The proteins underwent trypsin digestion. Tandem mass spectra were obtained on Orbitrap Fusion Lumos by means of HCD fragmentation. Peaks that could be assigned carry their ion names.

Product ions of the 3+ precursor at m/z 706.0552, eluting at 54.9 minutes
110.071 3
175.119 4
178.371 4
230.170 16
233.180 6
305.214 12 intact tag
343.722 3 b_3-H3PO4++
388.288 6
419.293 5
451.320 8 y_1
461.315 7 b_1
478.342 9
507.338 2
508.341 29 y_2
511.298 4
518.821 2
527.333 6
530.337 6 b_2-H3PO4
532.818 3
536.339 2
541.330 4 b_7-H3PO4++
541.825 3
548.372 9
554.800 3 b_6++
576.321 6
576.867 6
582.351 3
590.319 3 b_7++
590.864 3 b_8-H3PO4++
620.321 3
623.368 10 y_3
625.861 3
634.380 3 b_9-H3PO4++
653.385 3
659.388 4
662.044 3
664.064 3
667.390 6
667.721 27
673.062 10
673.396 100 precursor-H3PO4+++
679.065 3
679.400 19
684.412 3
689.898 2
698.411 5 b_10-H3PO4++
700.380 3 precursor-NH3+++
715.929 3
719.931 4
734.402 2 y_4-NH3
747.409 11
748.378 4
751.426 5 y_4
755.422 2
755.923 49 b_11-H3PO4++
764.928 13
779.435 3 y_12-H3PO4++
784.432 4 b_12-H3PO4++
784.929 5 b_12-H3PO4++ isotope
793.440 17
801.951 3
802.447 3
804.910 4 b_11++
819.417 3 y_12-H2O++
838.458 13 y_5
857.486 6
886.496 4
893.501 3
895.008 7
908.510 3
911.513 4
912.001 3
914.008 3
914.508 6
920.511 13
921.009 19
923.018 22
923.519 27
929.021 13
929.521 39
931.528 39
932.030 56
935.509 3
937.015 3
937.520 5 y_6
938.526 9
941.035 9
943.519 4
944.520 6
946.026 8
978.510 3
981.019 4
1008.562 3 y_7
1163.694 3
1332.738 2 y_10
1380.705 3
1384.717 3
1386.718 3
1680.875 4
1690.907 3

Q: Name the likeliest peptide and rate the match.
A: [TMTpro]-RS[Phospho]RPLNAVSQDGK[TMTpro]
Certainty: almost certain, 99%

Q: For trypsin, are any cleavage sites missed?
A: Missed after R1; count 1.